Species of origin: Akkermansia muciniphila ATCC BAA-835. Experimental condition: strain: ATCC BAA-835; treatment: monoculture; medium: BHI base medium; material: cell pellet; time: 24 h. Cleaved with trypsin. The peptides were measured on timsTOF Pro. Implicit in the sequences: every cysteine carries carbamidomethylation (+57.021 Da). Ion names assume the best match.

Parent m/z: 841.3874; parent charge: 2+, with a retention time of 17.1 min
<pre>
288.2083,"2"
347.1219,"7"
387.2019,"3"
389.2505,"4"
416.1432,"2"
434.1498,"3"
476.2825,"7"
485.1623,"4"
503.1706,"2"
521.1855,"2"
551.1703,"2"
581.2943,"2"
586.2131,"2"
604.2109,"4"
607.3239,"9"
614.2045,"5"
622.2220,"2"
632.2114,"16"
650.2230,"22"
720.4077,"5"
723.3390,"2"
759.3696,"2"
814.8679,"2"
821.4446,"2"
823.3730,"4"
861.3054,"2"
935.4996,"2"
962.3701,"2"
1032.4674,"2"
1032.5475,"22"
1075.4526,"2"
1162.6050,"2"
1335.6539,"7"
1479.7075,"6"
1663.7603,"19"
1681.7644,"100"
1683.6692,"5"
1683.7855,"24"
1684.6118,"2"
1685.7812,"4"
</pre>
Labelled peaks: 288.21 y2 +IR; 389.25 y3 +T; 476.28 y4 +S; 607.32 y5 +M; 720.41 y6 +L; 821.44 y7 +T; 935.50 y8 +N; 1032.55 y9 +P; 581.29 y10 2+ +E; 1335.65 y12 +SS; 1479.71 y14 +GS; 347.12 b4; 434.15 b5 +S; 521.19 b6 +S; 650.22 b7 +E; 962.37 b10 +PNT; 1075.45 b11 +L; 416.14 b5-H2O; 503.17 b6-H2O; 632.21 b7-H2O; 1681.76 p
Possible sequences:
* N[+0.9840]SGSSSEPNTLMSTIR (98%)
Modifications: deamidation on N1
Formula: C66H112N20O29S
Calculated monoisotopic mass: 1680.7625 Da
Bonds covered: 12 of 15
Protein: Secreted protein (Amuc_0355, B2UMY8)
Position in protein: 109-124
Organism: Akkermansia muciniphila
Neutral mass: 1680.760 Da
Order taken from the database: N1-S2, G3-S4, I15-R16